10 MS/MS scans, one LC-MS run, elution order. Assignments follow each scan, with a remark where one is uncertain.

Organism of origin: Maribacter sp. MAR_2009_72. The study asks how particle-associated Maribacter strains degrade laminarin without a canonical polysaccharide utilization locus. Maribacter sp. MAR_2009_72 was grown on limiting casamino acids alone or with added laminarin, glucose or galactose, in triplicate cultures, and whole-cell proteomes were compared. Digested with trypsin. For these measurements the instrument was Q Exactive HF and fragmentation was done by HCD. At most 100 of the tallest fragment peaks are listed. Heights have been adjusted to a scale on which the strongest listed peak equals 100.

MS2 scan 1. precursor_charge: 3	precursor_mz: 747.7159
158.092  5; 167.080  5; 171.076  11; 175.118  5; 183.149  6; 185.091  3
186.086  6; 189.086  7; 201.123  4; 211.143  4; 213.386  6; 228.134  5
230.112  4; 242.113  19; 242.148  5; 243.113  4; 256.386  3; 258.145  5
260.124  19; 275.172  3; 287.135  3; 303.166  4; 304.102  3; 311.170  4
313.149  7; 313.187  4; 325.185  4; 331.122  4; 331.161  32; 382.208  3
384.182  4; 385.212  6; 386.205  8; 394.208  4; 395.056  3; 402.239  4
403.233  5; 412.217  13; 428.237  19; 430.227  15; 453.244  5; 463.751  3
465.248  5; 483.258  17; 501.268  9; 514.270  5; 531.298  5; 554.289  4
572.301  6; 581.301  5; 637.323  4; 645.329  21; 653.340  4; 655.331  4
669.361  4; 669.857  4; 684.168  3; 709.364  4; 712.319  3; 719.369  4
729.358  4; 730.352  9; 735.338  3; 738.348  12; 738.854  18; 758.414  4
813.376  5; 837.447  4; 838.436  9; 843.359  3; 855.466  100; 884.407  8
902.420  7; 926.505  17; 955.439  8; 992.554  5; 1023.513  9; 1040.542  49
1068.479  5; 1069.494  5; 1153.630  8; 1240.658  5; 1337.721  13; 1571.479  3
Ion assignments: y2 +QK 275.172 | y3 +Q 403.233 | y4 +Q 531.298 | y5 +N 645.329 | y6 +I 758.414 | y7 +P 855.466 | y7^2+ 428.237 | y8 +A 926.505 | y8^2+ 463.751 | y9 +N 1040.542 | y10 +I 1153.630 | y11 +S 1240.658 | y12 +P 1337.721 | y12^2+ 669.361 | b2 +TS 189.086 | b3 +A 260.124 | b4 +A 331.161 | b5 +V 430.227 | b6 +A 501.268 | b7 +A 572.301 | b10 +TDN 902.420 | y2-NH3 258.145 | y3-NH3 386.205 | y4-NH3 514.270 | y7-NH3 838.436 | y9-NH3 1023.513 | b2-H2O 171.076 | b3-H2O 242.113 | b4-H2O 313.149 | b5-H2O 412.217 | b6-H2O 483.258 | b7-H2O 554.289 | b8-H2O 655.331 | b10-H2O 884.407 | b12-H2O 1068.479 | b12-NH3 1069.494 | a4 303.166 | internal NA-CO 158.092 | internal PS-H2O 167.080 | internal PI-CO 183.149 | internal PS 185.091 | internal NA 186.086 | internal SI 201.123 | internal PI 211.143 | internal IN 228.134 | internal SAA 230.112 | internal AAV 242.148 | internal AAVA 313.187 | internal PIN 325.185 | internal TDN 331.122 | internal PINQ 453.244 | internal PINQQ 581.301 | internal PINQQQ 709.364 | y12^2+ 13C 669.857
Leading candidate: TSAAVAATDNPSINAPINQQQK as its M+2 isotope
Confidence: 99%
Other candidates: none
Mods: none
Monoisotopic mass: 2238.1240 Da
Bonds covered: 17 of 21
Observed mass: 2240.126 Da (M+2 peak)

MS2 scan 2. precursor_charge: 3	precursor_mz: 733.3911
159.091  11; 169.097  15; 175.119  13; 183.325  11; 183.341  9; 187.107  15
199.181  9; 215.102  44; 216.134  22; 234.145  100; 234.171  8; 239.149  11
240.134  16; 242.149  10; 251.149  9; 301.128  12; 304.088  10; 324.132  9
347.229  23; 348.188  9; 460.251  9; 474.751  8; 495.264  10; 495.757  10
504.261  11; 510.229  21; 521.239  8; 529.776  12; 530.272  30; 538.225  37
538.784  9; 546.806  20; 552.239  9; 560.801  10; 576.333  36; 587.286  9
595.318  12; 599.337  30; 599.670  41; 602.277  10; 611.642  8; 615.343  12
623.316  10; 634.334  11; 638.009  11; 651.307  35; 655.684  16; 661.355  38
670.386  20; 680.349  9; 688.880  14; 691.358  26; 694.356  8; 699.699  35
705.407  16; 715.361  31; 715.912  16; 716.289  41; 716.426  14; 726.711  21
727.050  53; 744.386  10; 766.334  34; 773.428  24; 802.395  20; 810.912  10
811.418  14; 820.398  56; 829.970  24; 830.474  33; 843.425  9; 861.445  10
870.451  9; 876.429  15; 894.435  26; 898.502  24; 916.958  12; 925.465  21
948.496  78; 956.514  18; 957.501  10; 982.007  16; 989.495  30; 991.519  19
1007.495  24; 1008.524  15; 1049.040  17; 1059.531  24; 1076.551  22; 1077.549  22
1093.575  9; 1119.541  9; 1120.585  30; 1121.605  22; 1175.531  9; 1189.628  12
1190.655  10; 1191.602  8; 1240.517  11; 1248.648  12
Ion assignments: y2 +SK 234.145 | y3 +I 347.229 | y5 +TQ 576.333 | y6 +D 691.358 | y7 +E 820.398 | y8 +K 948.496 | y8^2+ 474.751 | y9 +Q 1076.551 | y9^2+ 538.784 | y10 +I 1189.628 | y10^2+ 595.318 | y12^2+ +KL 715.912 | y13^2+ +D 773.428 | y14^2+ +I 829.970 | y15^2+ +H 898.502 | y17^2+ +AD 991.519 | y17^3+ 661.355 | y18^2+ +D 1049.040 | y18^3+ 699.699 | b2 +VD 215.102 | b5 +ADH 538.225 | b6 +I 651.307 | b7 +D 766.334 | b8 +K 894.435 | b9^2+ +L 504.261 | b10 +I 1120.585 | b10^2+ 560.801 | b11 +Q 1248.648 | b12^2+ +K 688.880 | b14^2+ +ED 810.912 | b15^2+ +T 861.445 | b16^2+ +Q 925.465 | b17^2+ +I 982.007 | y2-H2O 216.134 | y7-H2O 802.395 | y9-NH3 1059.531 | y9-H2O^2+ 529.776 | y9-NH3^2+ 530.272 | b8-H2O 876.429 | b9-H2O 989.495 | b9-H2O^2+ 495.264 | b9-NH3^2+ 495.757 | b13-H2O^2+ 744.386 | b16-NH3^2+ 916.958 | a2 187.107 | a5 510.229 | a6 623.316 | parent-H2O^3+ 726.711 | parent-NH3^3+ 727.050 | internal IQ 242.149 | internal HI 251.149 | b14^2+ 13C 811.418 | y14^2+ 13C 830.474 | y9 13C 1077.549
Leading candidate: VDADHIDKLIQKEDTQISK as its M+2 isotope
Confidence: 99%
Other candidates: none
Mods: none
Monoisotopic mass: 2195.1434 Da
Bonds covered: 16 of 18
Observed mass: 2197.151 Da (M+2 peak)

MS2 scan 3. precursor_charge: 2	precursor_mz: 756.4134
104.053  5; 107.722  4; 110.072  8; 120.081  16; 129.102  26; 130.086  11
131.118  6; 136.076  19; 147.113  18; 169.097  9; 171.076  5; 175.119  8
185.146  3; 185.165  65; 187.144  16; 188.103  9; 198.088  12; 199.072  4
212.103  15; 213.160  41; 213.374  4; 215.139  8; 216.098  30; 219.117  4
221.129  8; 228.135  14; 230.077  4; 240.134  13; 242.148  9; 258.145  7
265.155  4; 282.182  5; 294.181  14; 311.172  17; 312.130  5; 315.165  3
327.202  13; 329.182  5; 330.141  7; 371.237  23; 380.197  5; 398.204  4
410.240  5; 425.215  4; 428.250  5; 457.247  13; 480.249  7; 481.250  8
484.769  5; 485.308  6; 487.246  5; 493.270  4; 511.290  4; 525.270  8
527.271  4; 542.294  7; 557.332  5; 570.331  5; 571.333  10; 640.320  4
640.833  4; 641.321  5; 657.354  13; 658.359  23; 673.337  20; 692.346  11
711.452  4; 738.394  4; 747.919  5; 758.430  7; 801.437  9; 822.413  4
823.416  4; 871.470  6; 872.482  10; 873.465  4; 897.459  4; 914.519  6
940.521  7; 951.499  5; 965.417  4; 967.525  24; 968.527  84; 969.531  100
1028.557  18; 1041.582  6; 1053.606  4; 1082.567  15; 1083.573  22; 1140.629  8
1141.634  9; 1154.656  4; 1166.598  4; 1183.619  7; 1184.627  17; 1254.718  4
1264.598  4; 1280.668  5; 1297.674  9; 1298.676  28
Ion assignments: y1 +K 147.113 | y2 +F 294.181 | y3 +Y 457.247 | y4 +L 570.331 | y8 967.525 | b2 +VL 213.160 | b3 +N 327.202 | b4 +T 428.250 | b5 +N 542.294 | y1-H2O 129.102 | y1-NH3 130.086 | y11-NH3^2+ 640.320 | b4-H2O 410.240 | b5-NH3 525.270 | a2 185.165 | internal PNV 311.172 | internal NTN-H2O 312.130 | internal LNT 329.182 | internal NTN 330.141 | internal PNVS 398.204 | internal NPNV 425.215 | internal PNVSL 511.290 | imm F 120.081 | imm Y 136.076 | y4 13C 571.333 | y8 13C 968.527 | y8 13C2 969.531
Leading candidate: VLNTNPNVSLYFK as its M+3 isotope
Confidence: 75%
Other candidates: VLNTN(deam)PNVSLYFK as its M+2 isotope [20%]
Deamidation and a 13C precursor both add about 1 Da.
Observed mass: 1510.812 Da (M+3 peak)

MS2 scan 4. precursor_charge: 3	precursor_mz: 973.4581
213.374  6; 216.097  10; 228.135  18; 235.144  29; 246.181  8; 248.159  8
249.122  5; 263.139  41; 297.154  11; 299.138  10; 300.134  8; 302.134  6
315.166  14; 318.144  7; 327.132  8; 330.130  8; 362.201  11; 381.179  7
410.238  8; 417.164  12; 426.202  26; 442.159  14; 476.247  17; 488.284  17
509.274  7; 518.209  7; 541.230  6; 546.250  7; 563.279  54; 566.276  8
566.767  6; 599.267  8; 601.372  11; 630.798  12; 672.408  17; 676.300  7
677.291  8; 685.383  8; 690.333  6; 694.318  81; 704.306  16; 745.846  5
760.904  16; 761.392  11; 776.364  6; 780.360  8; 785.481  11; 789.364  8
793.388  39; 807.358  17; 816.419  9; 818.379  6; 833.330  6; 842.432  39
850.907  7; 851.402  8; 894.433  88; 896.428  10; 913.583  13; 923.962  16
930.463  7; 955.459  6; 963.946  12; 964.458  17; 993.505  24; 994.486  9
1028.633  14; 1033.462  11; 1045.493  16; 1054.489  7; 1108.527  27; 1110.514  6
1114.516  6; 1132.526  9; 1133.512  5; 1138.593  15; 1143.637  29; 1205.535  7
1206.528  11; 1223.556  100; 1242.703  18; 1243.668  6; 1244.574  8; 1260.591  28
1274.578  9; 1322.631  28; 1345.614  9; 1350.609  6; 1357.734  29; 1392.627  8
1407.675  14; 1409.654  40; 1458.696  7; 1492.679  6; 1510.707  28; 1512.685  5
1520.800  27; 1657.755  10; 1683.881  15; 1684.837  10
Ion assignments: y2 +TK 248.159 | y3 +N 362.201 | y4 +N 476.247 | y5 +S 563.279 | y6 +M 694.318 | y7 +V 793.388 | y8 +T 894.433 | y9 +V 993.505 | y10 +D 1108.527 | y11 +D 1223.556 | y12 +V 1322.631 | y13 +S 1409.654 | y14 +T 1510.707 | y15 +F 1657.755 | y24^2+ 1345.614 | b2 +IN 228.135 | b3 +S 315.166 | b6 +LKE 685.383 | b7 +M 816.419 | b8 +N 930.463 | b9 +D 1045.493 | b10 +S 1132.526 | b10^2+ 566.767 | b11 +Q 1260.591 | b11^2+ 630.798 | b12 +F 1407.675 | y5-NH3 546.250 | y6-H2O 676.300 | y6-NH3 677.291 | y7-NH3 776.364 | y11-H2O 1205.535 | y11-NH3 1206.528 | y13-NH3 1392.627 | y14-H2O 1492.679 | b3-H2O 297.154 | b4-H2O 410.238 | b10-H2O 1114.516 | b13-H2O^2+ 745.846 | b14-H2O^2+ 789.364 | b16-H2O^2+ 896.428 | b19-NH3^2+ 1054.489 | internal SQ 216.097 | internal FT 249.122 | internal SVD 302.134 | internal VDD 330.130 | internal SVDD 417.164
Leading candidate: INSLKEMNDSQFTSVDDVTVMSNNTK as its M+1 isotope
Confidence: 99%
Other candidates: none
Mods: none
Monoisotopic mass: 2916.3481 Da
Bonds covered: 21 of 25
Observed mass: 2917.352 Da (M+1 peak)

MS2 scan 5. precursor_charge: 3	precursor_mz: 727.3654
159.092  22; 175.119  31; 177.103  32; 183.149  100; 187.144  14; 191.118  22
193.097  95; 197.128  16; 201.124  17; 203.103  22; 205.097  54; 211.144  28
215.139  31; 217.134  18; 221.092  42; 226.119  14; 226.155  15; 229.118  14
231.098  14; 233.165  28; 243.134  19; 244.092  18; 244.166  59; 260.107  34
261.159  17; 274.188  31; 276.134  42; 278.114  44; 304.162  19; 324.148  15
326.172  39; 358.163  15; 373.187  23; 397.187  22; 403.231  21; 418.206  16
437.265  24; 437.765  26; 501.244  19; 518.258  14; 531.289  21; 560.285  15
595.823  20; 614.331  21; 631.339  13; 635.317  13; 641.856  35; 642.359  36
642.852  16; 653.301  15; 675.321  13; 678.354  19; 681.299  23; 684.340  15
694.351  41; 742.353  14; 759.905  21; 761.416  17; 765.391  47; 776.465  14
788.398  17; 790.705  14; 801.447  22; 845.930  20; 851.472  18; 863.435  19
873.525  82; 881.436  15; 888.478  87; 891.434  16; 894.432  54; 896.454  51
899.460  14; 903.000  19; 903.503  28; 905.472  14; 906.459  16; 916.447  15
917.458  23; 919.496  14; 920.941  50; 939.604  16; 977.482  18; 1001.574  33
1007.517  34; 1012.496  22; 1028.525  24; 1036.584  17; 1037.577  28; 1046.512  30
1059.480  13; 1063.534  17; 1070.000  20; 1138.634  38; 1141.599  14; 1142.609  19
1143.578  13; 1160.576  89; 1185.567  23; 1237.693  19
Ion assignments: y1 +R 175.119 | y2 +E 304.162 | y3 +N 418.206 | y4 +I 531.289 | y5 +Y 694.351 | y6 +A 765.391 | y7 +E 894.432 | y8 +L 1007.517 | y19^3+ 684.340 | b12 1059.480
Leading candidate: AGM(ox)PAITASGDALLEAYINER as its M+1 isotope
Confidence: 90%
Other candidates: none
Mods: oxidation on M3
Monoisotopic mass: 2178.0627 Da
Bonds covered: 10 of 20
Observed mass: 2179.074 Da (M+1 peak)

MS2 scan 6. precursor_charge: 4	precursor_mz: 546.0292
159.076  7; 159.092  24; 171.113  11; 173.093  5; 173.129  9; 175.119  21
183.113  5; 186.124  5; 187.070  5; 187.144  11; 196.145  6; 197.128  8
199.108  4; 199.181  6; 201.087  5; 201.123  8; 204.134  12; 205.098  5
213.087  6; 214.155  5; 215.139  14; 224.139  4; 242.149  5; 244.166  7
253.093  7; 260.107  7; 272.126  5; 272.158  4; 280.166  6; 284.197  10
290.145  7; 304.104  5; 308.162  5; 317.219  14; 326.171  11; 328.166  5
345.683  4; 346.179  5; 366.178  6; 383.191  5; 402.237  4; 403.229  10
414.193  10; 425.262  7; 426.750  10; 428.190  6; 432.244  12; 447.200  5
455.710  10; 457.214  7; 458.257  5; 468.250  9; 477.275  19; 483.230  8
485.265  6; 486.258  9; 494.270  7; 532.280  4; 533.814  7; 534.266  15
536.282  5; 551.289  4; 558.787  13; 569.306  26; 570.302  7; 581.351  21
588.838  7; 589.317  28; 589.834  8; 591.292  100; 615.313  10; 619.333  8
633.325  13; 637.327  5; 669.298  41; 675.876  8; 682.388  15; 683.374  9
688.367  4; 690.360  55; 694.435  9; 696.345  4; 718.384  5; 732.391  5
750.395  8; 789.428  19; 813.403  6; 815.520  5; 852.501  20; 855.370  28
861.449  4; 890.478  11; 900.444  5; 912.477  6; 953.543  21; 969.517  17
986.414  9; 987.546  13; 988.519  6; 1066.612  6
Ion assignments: y2 +GK 204.134 | y3 +L 317.219 | y4 +D 432.244 | y5 +H 569.306 | y6 +I 682.388 | y8 +GL 852.501 | y8^2+ 426.750 | y9 +T 953.543 | y9^2+ 477.275 | y10 +L 1066.612 | y10^2+ 533.814 | b2 +AD 187.070 | b4 +NR 457.214 | b6 +PD 669.298 | b7 +W 855.370 | b7^2+ 428.190 | b8 +M 986.414 | y2-H2O 186.124 | y5-H2O 551.289 | y11-H2O^2+ 588.838 | y17-H2O^2+ 988.519 | a2 159.076 | internal LTG 272.158 | internal GLI 284.197 | internal IHD 366.178 | internal DNRP 483.230 | imm W 159.092
Leading candidate: ADNRPDWMQLTGLIHDLGK as its M+1 isotope
Confidence: 99%
Other candidates: none
Mods: none
Monoisotopic mass: 2179.0844 Da
Bonds covered: 13 of 18
Observed mass: 2180.088 Da (M+1 peak)

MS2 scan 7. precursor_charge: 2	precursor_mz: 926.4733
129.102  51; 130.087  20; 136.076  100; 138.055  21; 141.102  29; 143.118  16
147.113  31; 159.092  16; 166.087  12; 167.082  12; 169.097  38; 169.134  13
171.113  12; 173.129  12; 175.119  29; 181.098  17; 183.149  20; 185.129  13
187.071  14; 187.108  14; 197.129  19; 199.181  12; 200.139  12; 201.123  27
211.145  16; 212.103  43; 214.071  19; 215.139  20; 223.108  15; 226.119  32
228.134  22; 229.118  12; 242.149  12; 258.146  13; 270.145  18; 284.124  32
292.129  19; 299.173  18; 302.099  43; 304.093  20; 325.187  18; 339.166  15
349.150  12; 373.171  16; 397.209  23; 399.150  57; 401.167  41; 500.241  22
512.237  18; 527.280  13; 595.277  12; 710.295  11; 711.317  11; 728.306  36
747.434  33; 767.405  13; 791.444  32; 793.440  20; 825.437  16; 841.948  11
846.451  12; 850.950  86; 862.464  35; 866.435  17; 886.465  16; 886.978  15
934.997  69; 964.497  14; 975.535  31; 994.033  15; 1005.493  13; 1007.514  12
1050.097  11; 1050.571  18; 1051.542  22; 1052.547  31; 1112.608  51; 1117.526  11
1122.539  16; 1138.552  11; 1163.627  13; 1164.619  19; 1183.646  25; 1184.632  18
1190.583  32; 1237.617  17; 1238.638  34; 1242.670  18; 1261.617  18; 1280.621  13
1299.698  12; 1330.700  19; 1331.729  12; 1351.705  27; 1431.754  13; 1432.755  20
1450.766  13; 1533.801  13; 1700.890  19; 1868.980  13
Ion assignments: y1 +K 147.113 | y3 +YS 397.209 | y7 793.440 | y10 +SGN 1051.542 | y11 +W 1237.617 | b2 +DA 187.071 | b3 +D 302.099 | b4 +V 401.167 | y1-H2O 129.102 | y1-NH3 130.087 | y13-H2O 1431.754 | y13-NH3 1432.755 | a4 373.171 | imm Y 136.076 | imm W 159.092 | y10 13C 1052.547
Leading candidate: DADVVLWSGNPLSVYSK as its M+2 isotope
Confidence: 98%
Other candidates: none
Mods: none
Monoisotopic mass: 1848.9258 Da
Bonds covered: 8 of 16
Observed mass: 1850.932 Da (M+2 peak)

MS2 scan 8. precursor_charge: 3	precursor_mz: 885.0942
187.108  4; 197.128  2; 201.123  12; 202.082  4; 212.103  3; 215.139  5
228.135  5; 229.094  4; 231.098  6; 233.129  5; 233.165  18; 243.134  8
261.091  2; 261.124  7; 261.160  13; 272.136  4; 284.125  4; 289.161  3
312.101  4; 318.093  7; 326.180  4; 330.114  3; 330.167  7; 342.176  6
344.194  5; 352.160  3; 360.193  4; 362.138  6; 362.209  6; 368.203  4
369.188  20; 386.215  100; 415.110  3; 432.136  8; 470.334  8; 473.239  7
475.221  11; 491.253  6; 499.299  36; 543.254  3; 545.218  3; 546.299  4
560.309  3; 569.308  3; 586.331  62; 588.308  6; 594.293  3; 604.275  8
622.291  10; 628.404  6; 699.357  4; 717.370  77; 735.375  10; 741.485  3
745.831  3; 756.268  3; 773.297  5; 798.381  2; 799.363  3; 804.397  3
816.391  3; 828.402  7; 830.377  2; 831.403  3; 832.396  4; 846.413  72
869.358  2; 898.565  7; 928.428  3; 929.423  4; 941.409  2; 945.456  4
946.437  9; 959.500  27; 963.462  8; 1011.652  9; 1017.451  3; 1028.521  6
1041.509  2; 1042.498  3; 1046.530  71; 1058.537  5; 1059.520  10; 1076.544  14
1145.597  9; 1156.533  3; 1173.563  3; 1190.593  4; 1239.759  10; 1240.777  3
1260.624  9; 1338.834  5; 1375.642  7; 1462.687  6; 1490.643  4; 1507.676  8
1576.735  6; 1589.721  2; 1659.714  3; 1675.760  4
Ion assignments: y2 +NR 289.161 | y3 +P 386.215 | y4 +L 499.299 | y5 +S 586.331 | y6 +M 717.370 | y7 +E 846.413 | y8 +L 959.500 | y9 +S 1046.530 | y10 +V 1145.597 | y11 +D 1260.624 | y12 +D 1375.642 | y13 +S 1462.687 | y14 +N 1576.735 | b2 +FL 261.160 | b3 +T 362.209 | b4 +E 491.253 | b5 +M 622.291 | b6 +L 735.375 | b8 +NN 963.462 | b9 +L 1076.544 | b10 +N 1190.593 | b13 +SDD 1507.676 | y2-NH3 272.136 | y3-H2O 368.203 | y3-NH3 369.188 | y5-NH3 569.308 | y6-H2O 699.357 | y7-H2O 828.402 | y9-H2O 1028.521 | b3-H2O 344.194 | b4-H2O 473.239 | b5-H2O 604.275 | b7-H2O 831.403 | b7-NH3 832.396 | b8-H2O 945.456 | b8-NH3 946.437 | b9-H2O 1058.537 | b9-NH3 1059.520 | b10-NH3 1173.563 | b13-NH3 1490.643 | b14-NH3 1589.721 | b15-H2O 1675.760 | a2 233.165 | a5 594.293 | internal VS 187.108 | internal LT-H2O 197.128 | internal SL 201.123 | internal NS 202.082 | internal PN 212.103 | internal LT 215.139 | internal LN 228.135 | internal NN 229.094 | internal TE 231.098 | internal LE 243.134 | internal EM 261.091 | internal SDD 318.093 | internal SLE 330.167 | internal LNN 342.176 | internal TEM 362.138 | internal NSDD 432.136 | internal LTEM 475.221
Leading candidate: FLTEMLNNLNSDDVSLEMSLPNR as its M+1 isotope
Confidence: 99%
Other candidates: none
Mods: none
Monoisotopic mass: 2651.2571 Da
Bonds covered: 19 of 22
Observed mass: 2652.261 Da (M+1 peak)

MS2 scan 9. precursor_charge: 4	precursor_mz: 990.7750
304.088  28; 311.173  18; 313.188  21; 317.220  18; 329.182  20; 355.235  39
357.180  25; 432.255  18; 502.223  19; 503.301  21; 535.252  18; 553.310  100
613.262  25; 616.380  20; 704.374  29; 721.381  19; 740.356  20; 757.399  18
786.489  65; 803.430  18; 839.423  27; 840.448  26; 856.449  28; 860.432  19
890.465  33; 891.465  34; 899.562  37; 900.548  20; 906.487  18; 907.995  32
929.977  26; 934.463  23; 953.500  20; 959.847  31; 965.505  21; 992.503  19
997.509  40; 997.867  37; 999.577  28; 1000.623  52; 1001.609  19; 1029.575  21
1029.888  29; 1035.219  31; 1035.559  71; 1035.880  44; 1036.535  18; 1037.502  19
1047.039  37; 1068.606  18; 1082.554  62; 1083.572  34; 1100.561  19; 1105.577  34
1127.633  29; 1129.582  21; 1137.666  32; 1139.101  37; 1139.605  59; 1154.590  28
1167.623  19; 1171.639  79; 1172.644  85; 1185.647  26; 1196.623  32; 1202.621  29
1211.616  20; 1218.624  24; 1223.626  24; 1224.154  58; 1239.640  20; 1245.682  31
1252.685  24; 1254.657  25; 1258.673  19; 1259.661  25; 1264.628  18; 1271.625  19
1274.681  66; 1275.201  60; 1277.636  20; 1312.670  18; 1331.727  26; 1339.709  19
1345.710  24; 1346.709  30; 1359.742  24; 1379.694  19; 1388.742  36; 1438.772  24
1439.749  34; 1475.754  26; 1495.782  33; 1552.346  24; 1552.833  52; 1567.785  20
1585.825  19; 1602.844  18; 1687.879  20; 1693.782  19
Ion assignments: y4 432.255 | y5 +A 503.301 | y6 +L 616.380 | y8 +GL 786.489 | y9 +I 899.562 | y10 +T 1000.623 | y11 +H 1137.666 | y12 +D 1252.685 | y14 +GE 1438.772 | y15 +F 1585.825 | y17^2+ +KT 907.995 | y18^2+ +D 965.505 | y19^2+ +Y 1047.039 | y20^2+ +A 1082.554 | y21^2+ +L 1139.101 | y23^2+ +GL 1224.154 | y24^2+ +T 1274.681 | y28^2+ 1495.782 | y28^3+ 997.509 | y29^2+ +L 1552.346 | y29^3+ 1035.219 | b3 +LLQ 355.235 | b7 757.399 | b8 +V 856.449 | b10 +LN 1083.572 | b7-NH3 740.356 | b8-NH3 839.423 | b11-NH3 1167.623 | b25-NH3^2+ 1345.710 | internal LQS-H2O 311.173 | internal LQS 329.182 | y29^3+ 13C 1035.559 | y21^2+ 13C 1139.605
Leading candidate: LLQSSNNVLNTNLTGLLAYDKTFGEDHTIGLLAGVTR as its M+1 isotope
Confidence: 35%
Other candidates: LLQSSNNVLNTN(deam)LTGLLAYDKTFGEDHTIGLLAGVTR [35%]; LLQSSNNVLN(deam)TNLTGLLAYDKTFGEDHTIGLLAGVTR [15%]; something unlisted [15%]
Observed mass: 3959.071 Da (M+1 peak)

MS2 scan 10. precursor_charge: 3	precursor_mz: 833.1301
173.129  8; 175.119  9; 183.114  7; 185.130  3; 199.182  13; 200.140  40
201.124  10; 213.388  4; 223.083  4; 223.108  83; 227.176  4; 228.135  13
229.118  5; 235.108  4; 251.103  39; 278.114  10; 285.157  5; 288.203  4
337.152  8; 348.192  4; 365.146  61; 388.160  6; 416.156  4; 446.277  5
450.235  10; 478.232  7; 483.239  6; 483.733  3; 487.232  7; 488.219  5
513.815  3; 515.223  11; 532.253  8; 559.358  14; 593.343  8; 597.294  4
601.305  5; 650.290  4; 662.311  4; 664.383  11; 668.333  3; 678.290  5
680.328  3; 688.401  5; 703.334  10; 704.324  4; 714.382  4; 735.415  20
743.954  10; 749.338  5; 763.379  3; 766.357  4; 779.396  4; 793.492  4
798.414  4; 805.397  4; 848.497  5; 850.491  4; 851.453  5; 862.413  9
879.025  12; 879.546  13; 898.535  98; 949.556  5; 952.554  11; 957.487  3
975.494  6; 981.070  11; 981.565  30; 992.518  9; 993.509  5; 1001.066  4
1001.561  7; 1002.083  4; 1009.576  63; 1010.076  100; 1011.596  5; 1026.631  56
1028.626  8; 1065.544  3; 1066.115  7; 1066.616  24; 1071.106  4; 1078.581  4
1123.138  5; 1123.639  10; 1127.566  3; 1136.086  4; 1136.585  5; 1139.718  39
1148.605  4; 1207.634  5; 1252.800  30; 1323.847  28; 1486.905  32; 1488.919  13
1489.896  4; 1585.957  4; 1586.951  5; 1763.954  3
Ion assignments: y1 +R 175.119 | y2 +L 288.203 | y5 +GLT 559.358 | y6 +E 688.401 | y8 +PL 898.535 | y9 +K 1026.631 | y9^2+ 513.815 | y10 +I 1139.718 | y11 +L 1252.800 | y12 +A 1323.847 | y13 +Y 1486.905 | y13^2+ 743.954 | y14 +V 1585.957 | y14^2+ 793.492 | y16^2+ +GN 879.025 | y17^2+ +F 952.554 | y18^2+ +G 981.070 | y19^2+ +G 1009.576 | y20^2+ +I 1066.115 | y21^2+ +N 1123.138 | b2 +SY 251.103 | b3 +N 365.146 | b4 +I 478.232 | y19-NH3^2+ 1001.066 | a2 223.108 | a3 337.152 | a4 450.235 | internal AL 185.130 | internal LI-CO 199.182 | internal NI-CO 200.140 | internal LI 227.176 | internal NI 228.135 | internal YA 235.108 | internal YN 278.114 | internal NIG 285.157 | internal YAL 348.192 | y18^2+ 13C 981.565 | y19-NH3^2+ 13C 1001.561 | y19^2+ 13C 1010.076 | y20^2+ 13C 1066.616 | y21^2+ 13C 1123.639 | y14 13C 1586.951
Leading candidate: SYNIGGFGNVYALIKPLEGLTLR as its M+2 isotope
Confidence: 99%
Other candidates: none
Mods: none
Monoisotopic mass: 2494.3584 Da
Bonds covered: 17 of 22
Observed mass: 2496.368 Da (M+2 peak)